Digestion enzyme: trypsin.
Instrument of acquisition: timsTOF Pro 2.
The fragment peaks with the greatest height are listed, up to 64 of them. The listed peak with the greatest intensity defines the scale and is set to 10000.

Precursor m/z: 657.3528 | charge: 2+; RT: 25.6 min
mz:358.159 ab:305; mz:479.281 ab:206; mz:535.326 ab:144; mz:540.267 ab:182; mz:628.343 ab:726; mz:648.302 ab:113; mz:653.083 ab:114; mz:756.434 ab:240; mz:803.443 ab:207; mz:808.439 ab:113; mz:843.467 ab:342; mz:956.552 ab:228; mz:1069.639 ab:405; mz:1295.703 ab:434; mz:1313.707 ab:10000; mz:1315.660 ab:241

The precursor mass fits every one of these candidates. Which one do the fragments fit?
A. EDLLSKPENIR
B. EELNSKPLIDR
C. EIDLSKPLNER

Answer: A, EDLLSKPENIR.

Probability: 0.99
Fragment assignments:
b3 358.159
y9++ 535.326
b5-H2O 540.267
y5 628.343
y6 756.434
y7 843.467
y8 956.552
y9 1069.639
precursor 1313.707